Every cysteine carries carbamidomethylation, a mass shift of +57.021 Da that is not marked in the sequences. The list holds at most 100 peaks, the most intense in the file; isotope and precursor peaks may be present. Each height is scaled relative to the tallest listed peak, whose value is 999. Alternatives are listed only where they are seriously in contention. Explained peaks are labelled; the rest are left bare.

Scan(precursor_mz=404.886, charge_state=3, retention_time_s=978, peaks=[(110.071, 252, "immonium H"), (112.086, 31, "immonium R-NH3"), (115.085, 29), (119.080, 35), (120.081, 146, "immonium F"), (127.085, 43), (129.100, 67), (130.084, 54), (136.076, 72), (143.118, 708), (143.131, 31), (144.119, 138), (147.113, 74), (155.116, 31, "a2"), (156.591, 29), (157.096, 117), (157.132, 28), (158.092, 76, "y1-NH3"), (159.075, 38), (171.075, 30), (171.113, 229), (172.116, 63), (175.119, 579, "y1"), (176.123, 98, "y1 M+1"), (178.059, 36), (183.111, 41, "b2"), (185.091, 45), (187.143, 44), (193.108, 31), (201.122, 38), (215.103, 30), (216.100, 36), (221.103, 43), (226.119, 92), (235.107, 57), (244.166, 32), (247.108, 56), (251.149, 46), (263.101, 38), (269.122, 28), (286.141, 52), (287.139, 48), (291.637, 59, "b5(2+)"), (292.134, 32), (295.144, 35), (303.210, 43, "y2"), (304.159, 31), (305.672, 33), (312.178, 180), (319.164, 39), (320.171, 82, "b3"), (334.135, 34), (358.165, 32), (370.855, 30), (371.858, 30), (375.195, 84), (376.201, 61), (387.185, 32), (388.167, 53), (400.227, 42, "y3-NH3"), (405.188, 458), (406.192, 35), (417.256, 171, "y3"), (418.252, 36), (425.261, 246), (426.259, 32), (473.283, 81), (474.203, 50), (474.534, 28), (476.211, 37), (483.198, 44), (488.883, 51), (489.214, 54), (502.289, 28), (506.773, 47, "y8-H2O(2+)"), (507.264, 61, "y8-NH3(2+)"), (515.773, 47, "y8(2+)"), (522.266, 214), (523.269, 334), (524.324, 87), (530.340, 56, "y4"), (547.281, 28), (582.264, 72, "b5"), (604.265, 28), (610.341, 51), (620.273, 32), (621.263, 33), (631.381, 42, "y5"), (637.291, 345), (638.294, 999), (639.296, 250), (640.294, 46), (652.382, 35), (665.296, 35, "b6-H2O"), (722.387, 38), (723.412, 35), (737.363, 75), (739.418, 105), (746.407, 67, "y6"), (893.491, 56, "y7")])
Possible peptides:
1) [+26.0157]-VGHFDTLNKR (confidence 80%)
2) another sequence or form (confidence 20%)
Measured neutral mass: 1211.636 Da

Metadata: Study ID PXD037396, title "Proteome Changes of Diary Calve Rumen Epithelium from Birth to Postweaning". The biological source of the sample is Bos taurus. The sample: strain: Holstein; material: rumen epithelium. Proteins were subjected to digestion with trypsin. Instrument used: Q Exactive HF. Fragmentation used: HCD.